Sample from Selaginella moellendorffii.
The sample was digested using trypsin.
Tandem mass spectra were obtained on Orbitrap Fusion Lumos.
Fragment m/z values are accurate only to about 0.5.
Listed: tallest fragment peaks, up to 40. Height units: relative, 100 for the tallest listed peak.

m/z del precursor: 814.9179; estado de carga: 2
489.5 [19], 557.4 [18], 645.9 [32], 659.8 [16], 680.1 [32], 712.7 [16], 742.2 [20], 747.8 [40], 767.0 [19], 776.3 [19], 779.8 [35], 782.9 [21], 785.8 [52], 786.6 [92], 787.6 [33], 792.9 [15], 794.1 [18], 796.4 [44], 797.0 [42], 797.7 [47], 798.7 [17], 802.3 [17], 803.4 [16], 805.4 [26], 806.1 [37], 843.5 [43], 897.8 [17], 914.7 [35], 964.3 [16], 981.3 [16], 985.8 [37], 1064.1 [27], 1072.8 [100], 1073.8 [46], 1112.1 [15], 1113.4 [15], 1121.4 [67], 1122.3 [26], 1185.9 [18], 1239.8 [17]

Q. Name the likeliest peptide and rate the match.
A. WADALSAQPSLVENK (near certain)

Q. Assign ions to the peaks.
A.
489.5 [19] y4+, 557.4 [18] b5+, 645.9 [32] unknown, 659.8 [16] unknown, 680.1 [32] unknown, 712.7 [16] unknown, 742.2 [20] unknown, 747.8 [40] unknown, 767.0 [19] unknown, 776.3 [19] unknown, 779.8 [35] unknown, 782.9 [21] unknown, 785.8 [52] unknown, 786.6 [92] y7+, 787.6 [33] y7+ iso1, 792.9 [15] unknown, 794.1 [18] unknown, 796.4 [44] unknown, 797.0 [42] unknown, 797.7 [47] unknown, 798.7 [17] unknown, 802.3 [17] unknown, 803.4 [16] unknown, 805.4 [26] unknown, 806.1 [37] precursor-H2O++, 843.5 [43] b8+, 897.8 [17] unknown, 914.7 [35] y8+, 964.3 [16] unknown, 981.3 [16] unknown, 985.8 [37] y9+, 1064.1 [27] unknown, 1072.8 [100] y10+, 1073.8 [46] y10+ iso1, 1112.1 [15] unknown, 1113.4 [15] unknown, 1121.4 [67] unknown, 1122.3 [26] unknown, 1185.9 [18] y11+, 1239.8 [17] b12+

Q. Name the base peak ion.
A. At m/z 1072.8 the ion is y10+, which denotes the last 10 residues (SAQPSLVENK), charge 1+.